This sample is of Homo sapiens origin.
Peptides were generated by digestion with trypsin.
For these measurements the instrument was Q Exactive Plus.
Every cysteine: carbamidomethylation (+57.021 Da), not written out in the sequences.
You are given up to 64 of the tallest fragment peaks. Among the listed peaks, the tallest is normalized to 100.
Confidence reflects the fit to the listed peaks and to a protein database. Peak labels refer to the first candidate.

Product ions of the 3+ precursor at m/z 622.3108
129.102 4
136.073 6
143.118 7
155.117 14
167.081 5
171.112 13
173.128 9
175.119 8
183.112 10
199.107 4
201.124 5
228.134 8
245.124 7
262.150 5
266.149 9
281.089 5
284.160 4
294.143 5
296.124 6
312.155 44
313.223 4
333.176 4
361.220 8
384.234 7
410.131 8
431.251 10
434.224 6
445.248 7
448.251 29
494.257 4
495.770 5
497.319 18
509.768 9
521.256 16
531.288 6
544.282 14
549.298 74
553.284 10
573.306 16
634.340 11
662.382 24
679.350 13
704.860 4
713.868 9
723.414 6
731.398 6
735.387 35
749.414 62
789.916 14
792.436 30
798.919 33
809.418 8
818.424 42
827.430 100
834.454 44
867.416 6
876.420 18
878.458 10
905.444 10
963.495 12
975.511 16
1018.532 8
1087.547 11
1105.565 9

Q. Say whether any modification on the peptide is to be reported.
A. Yes, list phosphorylation on S8.

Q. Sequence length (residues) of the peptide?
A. The peptide has 17 residues.

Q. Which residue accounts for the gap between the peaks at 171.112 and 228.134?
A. A residue mass of 57.021, that of glycine (G), matches the observed gap of 57.022.

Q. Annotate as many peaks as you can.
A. y1 at 175.12, y2 at 262.15, y3 at 361.22, y4 at 448.25, y5 at 549.30, y6 at 662.38, y7 at 749.41, y8 at 878.46, y9 at 975.51, y16++ at 876.42, b2 at 171.11, b3 at 228.13, b5 at 497.32, b7 at 723.41, y2-NH3 at 245.12, y5-H2O at 531.29, y5-H2O++ at 266.15, y7-H2O at 731.40, y13-H3PO4++ at 713.87, y15-H3PO4++ at 798.92, y16-H3PO4++ at 827.43, y16-H2O++ at 867.42, b8-H3PO4 at 792.44, b9-H3PO4++ at 445.25, b10-H3PO4 at 1018.53, b10-H3PO4++ at 509.77, b11-H3PO4 at 1105.57, b11-H3PO4++ at 553.28, a2 at 143.12, internal SL-CO at 173.13, internal SL-H2O at 183.11, internal SL at 201.12, internal GGLR at 384.23

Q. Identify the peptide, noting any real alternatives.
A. LGGLRPES(+79.97)PESLTSVSR, very high, 99%